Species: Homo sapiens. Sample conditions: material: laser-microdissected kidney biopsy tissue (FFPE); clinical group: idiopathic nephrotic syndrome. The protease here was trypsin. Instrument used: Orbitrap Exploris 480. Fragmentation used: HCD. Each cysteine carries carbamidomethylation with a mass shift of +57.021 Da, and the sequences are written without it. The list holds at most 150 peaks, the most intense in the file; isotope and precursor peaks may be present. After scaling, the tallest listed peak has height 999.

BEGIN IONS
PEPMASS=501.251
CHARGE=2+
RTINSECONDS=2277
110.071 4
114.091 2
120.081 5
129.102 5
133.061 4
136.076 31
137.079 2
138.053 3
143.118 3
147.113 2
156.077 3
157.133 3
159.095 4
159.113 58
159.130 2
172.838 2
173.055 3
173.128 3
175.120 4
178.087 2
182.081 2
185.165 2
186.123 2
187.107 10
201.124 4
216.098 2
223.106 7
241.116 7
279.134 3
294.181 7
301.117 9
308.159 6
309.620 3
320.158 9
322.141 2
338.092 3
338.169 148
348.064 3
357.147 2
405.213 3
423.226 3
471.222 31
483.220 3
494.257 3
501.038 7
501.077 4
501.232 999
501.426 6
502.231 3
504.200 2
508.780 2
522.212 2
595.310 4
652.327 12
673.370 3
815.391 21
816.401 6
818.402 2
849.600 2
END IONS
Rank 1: SVYGTAEFK
Match confidence: 0.99
Formula: C46H68N10O15
Intensity explained: 12%
Source protein: Uncharacterized protein MISP3 (MISP3, Q96FF7)
Protein positions: 174-182
Measured neutral mass: 1000.487 Da
Residues the ladder does not order: S1-V2
Fragment matches:
120.08: imm. F
129.10: y1-H2O
136.08: imm. Y
137.08: imm. Y M+1
147.11: y1
159.11: a2
187.11: b2
294.18: y2
320.16: int VYG
322.14: int YGT
405.21: y3-H2O
423.23: y3
494.26: y4
595.31: y5
652.33: y6
815.39: y7
816.40: y7 M+1